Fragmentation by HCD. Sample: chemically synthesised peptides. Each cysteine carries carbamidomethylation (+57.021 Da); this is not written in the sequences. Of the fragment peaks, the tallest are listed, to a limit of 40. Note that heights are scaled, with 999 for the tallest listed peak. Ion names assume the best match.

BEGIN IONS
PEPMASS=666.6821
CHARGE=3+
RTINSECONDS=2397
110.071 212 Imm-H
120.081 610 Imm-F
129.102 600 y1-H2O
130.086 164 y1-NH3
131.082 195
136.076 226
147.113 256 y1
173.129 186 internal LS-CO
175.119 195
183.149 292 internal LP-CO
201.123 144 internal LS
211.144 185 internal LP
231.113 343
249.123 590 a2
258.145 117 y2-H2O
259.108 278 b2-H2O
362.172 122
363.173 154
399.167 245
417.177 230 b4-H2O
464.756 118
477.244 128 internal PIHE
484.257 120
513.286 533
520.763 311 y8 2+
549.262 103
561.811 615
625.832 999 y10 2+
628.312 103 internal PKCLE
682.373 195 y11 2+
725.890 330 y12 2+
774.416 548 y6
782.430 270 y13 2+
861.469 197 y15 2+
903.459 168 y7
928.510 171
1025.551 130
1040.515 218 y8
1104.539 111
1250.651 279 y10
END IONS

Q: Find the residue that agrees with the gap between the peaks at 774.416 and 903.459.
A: Gap: 129.043 | Match: glutamate (E) | Residue mass: 129.043

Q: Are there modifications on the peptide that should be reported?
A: Nope.

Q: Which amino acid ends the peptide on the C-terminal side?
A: Lysine, i.e. K.

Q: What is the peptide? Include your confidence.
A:
1. EFGTLSLPIHEPKCLEK - 0.99

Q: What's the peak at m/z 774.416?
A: The ion y6 gives the peak at m/z 774.416; it corresponds to the last 6 residues (PKCLEK), charge 1+.

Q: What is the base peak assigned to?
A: The ion observed at m/z 625.832 is y10 2+. It represents the last 10 residues (PIHEPKCLEK), charge 2+.

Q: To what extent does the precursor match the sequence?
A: Taking 666.6837 as the calculated m/z, the error equals -2.4 ppm.

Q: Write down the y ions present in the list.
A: y1, y6, y7, y8, y10, y11, y12, y13 and y15.